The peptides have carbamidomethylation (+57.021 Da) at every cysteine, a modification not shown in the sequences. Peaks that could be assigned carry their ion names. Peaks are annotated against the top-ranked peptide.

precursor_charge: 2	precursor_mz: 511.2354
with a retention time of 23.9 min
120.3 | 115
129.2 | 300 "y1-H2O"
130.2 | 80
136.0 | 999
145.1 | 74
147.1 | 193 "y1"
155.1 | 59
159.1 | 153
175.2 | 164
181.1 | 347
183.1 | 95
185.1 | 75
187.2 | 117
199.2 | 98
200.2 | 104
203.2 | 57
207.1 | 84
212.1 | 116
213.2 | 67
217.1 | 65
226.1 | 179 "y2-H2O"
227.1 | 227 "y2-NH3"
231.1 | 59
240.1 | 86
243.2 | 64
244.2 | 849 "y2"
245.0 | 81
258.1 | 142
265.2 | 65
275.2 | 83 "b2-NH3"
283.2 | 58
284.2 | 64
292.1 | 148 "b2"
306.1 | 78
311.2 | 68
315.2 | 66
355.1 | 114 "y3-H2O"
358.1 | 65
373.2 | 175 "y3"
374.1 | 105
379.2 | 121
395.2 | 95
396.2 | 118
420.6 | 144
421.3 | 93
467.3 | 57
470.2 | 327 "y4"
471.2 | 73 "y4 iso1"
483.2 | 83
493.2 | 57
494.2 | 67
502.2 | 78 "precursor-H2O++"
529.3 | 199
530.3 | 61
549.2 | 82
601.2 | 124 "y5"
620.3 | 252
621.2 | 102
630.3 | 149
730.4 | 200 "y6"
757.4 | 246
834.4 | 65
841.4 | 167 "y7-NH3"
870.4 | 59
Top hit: YQEMPEPK
Confidence in the match: very high
PTMs: none; Chemical formula: C45H68N10O15S; Explained intensity: 35%; Bonds covered: 6 of 7; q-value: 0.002; Protein match: Protein FAN (NSMAF, Q92636); Position in protein: 378-385; Protein's organism: Homo sapiens; Neutral mass: 1020.456 Da; Residues the ladder does not order: Y1-Q2

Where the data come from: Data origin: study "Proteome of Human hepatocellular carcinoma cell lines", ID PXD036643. Material from Homo sapiens was analysed. Protease: trypsin. How were the spectra acquired? On Q Exactive HF, using HCD. MS2 resolution: low (0.5 m/z tolerance).